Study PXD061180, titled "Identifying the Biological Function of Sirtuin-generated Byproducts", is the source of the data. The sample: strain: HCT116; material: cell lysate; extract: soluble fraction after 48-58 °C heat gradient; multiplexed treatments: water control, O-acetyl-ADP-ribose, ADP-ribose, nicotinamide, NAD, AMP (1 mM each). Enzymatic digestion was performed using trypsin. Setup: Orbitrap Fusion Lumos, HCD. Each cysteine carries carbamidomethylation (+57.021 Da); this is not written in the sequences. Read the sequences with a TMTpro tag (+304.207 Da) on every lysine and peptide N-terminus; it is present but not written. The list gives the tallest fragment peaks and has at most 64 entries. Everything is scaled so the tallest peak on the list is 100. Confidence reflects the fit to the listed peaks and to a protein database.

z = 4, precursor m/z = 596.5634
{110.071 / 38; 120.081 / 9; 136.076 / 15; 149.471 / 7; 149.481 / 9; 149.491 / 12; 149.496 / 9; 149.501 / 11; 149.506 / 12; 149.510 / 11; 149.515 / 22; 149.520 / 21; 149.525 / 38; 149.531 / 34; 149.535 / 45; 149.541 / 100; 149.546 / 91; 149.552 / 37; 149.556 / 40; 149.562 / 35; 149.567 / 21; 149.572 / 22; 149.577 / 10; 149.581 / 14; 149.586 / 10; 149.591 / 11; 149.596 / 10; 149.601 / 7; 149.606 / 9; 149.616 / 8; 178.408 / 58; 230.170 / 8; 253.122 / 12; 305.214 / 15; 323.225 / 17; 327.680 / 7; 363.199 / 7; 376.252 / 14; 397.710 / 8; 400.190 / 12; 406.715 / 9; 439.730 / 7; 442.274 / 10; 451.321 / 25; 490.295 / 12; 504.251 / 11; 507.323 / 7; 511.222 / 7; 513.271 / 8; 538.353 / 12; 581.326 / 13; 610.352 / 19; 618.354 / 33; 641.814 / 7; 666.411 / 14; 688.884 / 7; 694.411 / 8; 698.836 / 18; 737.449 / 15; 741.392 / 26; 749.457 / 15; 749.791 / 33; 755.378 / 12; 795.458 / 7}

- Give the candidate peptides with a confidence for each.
  FSAMHEFQNLHAQSK
Confidence: fairly confident

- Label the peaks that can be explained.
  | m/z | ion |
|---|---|
| 451.321 | y1 |
| 538.353 | y2 |
| 666.411 | y3 |
| 737.449 | y4 |
| 688.884 | y9^2+ |
| 610.352 | b3 |
| 741.392 | b4 |
| 439.730 | b5^2+ |
| 504.251 | b6^2+ |
| 641.814 | b8^2+ |
| 698.836 | b9^2+ |
| 755.378 | b10^2+ |
| 110.071 | immonium H |
| 120.081 | immonium F |
| 305.214 | whole tag |

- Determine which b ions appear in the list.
  b3, b4, b5, b6, b8, b9 and b10.

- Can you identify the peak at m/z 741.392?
  m/z 741.392 = b4; the first 4 residues (FSAM), charge 1+.

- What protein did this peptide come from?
  Glycogen [starch] synthase, muscle (GYS1, P13807), residues 287 to 301.

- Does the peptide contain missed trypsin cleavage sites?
  No missed cleavages.